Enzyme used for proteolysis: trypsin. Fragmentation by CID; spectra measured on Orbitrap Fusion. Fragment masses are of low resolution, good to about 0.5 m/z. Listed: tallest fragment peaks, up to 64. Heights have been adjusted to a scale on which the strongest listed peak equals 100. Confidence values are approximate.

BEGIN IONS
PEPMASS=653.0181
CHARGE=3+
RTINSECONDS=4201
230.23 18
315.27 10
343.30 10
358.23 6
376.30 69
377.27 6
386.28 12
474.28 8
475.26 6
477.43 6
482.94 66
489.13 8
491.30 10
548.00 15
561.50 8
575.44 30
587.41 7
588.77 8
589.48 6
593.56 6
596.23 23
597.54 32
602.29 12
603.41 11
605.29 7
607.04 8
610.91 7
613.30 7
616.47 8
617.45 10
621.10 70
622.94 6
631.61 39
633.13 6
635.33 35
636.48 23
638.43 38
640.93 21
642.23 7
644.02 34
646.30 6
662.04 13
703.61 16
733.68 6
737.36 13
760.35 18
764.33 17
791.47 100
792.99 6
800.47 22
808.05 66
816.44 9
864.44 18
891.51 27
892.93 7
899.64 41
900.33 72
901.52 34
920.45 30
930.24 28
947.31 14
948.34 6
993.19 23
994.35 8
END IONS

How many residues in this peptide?
Residues: 12.

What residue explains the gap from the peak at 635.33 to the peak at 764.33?
The gap amounts to 129.00; the matching residue is glutamate (E) at residue mass 129.04.

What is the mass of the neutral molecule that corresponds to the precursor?
It comes to 1956.032 Da, via (m/z − 1.00728) × 3.

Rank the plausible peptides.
{"(+229.16)-IYEENDRAVFDK(+229.16)": 0.99}

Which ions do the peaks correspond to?
315.27 = a1, 343.30 = b1, 358.23 = y1-H2O, 376.30 = y1, 377.27 = y1+i, 482.94 = y6^2, 491.30 = y2, 575.44 = b7^2, 597.54 = y8^2, 610.91 = b8^2, 617.45 = b3-H2O, 635.33 = b3, 638.43 = y3, 662.04 = y9^2, 737.36 = y4, 764.33 = b4, 791.47 = b11^2, 808.05 = y11^2